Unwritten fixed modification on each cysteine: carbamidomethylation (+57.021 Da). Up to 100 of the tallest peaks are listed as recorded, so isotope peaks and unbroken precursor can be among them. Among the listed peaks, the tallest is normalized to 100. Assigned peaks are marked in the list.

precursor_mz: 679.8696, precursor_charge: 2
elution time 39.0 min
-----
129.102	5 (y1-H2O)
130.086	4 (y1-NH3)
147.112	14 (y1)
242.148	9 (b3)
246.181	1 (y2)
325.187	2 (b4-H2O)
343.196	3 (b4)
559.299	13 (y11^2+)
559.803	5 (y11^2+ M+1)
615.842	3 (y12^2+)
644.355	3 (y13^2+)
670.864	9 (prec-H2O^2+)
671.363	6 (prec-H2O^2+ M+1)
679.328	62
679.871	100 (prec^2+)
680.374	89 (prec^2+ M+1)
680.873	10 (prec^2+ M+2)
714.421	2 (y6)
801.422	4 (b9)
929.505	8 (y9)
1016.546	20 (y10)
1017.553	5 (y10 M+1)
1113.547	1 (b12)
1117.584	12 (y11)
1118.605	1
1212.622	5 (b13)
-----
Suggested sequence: AGLTSGSARPNTVK [99%]
Mods: none
Precursor mass error: -4.9 ppm
Residues the ladder does not order: G6-A8, P10-T12

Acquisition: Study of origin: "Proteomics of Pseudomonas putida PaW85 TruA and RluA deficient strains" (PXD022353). Sample species: Pseudomonas putida KT2440. Cleavage enzyme: trypsin. The experiment used LTQ Orbitrap XL as its mass spectrometer.